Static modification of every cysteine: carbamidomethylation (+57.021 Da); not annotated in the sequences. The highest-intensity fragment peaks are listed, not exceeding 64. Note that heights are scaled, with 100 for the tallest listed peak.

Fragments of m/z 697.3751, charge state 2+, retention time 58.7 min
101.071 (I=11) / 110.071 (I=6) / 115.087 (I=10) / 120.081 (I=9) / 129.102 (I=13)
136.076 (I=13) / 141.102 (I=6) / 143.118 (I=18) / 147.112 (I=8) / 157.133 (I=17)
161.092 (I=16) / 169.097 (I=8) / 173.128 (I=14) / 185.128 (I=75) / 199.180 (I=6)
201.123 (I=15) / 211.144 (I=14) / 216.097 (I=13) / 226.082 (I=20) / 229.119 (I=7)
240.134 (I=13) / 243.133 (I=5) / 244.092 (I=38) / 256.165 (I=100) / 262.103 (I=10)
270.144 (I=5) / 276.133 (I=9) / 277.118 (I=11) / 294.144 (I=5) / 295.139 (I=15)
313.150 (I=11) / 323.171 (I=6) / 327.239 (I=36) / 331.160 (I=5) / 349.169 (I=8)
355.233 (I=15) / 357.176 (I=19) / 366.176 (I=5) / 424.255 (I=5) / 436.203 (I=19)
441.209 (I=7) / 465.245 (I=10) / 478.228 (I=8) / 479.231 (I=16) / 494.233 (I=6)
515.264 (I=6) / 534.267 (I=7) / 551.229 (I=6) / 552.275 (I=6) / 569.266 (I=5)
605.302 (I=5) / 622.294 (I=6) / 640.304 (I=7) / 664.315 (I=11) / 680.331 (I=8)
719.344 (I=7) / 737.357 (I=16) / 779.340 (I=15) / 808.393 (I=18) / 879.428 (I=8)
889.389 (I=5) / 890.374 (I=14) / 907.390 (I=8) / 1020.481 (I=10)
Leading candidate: LAAVPAAGPASAGGAAAA
Probability correct: 0.30
Precursor neutral mass: 1392.736 Da
Fragment annotation:
101.071 (I=11) (none) / 110.071 (I=6) (none) / 115.087 (I=10) (none) / 120.081 (I=9) (none) / 129.102 (I=13) (none)
136.076 (I=13) (none) / 141.102 (I=6) (none) / 143.118 (I=18) (none) / 147.112 (I=8) (none) / 157.133 (I=17) (a2)
161.092 (I=16) (y2) / 169.097 (I=8) (none) / 173.128 (I=14) (none) / 185.128 (I=75) (b2) / 199.180 (I=6) (none)
201.123 (I=15) (none) / 211.144 (I=14) (none) / 216.097 (I=13) (SAG internal) / 226.082 (I=20) (none) / 229.119 (I=7) (none)
240.134 (I=13) (PAA internal) / 243.133 (I=5) (none) / 244.092 (I=38) (none) / 256.165 (I=100) (b3) / 262.103 (I=10) (none)
270.144 (I=5) (none) / 276.133 (I=9) (none) / 277.118 (I=11) (none) / 294.144 (I=5) (none) / 295.139 (I=15) (none)
313.150 (I=11) (GPAS internal) / 323.171 (I=6) (none) / 327.239 (I=36) (a4) / 331.160 (I=5) (none) / 349.169 (I=8) (none)
355.233 (I=15) (b4) / 357.176 (I=19) (none) / 366.176 (I=5) (none) / 424.255 (I=5) (none) / 436.203 (I=19) (none)
441.209 (I=7) (PASAGG internal) / 465.245 (I=10) (PAAGPA internal) / 478.228 (I=8) (none) / 479.231 (I=16) (none) / 494.233 (I=6) (none)
515.264 (I=6) (none) / 534.267 (I=7) (none) / 551.229 (I=6) (none) / 552.275 (I=6) (none) / 569.266 (I=5) (none)
605.302 (I=5) (none) / 622.294 (I=6) (none) / 640.304 (I=7) (none) / 664.315 (I=11) (none) / 680.331 (I=8) (none)
719.344 (I=7) (none) / 737.357 (I=16) (none) / 779.340 (I=15) (none) / 808.393 (I=18) (none) / 879.428 (I=8) (none)
889.389 (I=5) (none) / 890.374 (I=14) (none) / 907.390 (I=8) (none) / 1020.481 (I=10) (none)

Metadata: The sample is from Saccharomyces cerevisiae. Sample conditions: medium: YPD. Enzyme used for proteolysis: trypsin. Run on Q Exactive HF.